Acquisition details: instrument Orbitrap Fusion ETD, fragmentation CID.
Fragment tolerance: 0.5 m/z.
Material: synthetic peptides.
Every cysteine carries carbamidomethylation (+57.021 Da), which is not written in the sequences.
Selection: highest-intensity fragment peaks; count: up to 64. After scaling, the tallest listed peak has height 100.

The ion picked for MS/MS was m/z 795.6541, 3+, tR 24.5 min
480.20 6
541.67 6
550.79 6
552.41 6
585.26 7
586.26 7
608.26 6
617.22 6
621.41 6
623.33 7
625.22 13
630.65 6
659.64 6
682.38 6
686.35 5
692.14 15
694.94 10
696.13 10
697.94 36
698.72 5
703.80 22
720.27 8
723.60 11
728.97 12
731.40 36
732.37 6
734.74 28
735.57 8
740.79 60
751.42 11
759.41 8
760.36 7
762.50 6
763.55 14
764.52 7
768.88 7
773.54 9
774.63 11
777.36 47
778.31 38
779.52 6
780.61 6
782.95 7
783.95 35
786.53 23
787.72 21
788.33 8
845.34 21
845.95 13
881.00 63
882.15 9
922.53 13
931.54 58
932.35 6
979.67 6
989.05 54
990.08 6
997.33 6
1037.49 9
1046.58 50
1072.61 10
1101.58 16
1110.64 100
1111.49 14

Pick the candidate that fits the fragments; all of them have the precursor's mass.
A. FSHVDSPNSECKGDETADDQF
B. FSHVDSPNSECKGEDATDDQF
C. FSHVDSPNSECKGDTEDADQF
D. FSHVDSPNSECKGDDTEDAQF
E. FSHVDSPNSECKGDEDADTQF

B, sequence FSHVDSPNSECKGEDATDDQF. b and y ions matched: 14 for A, 16 for B, 12 for C, 11 for D and 12 for E.

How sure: confident
Ions assigned:
1110.64 → b20^2+
881.00 → b16^2+
931.54 → b17^2+
989.05 → b18^2+
1046.58 → b19^2+
697.94 → b19^3+
845.34 → b15^2+
1101.58 → b20-H2O^2+
922.53 → b17-H2O^2+ or y8-H2O
625.22 → y5
751.42 → y13^2+
723.60 → b13^2+
696.13 → y6
694.94 → b12^2+
1037.49 → b19-H2O^2+
608.26 → y5-NH3
550.79 → b10^2+
997.33 → y9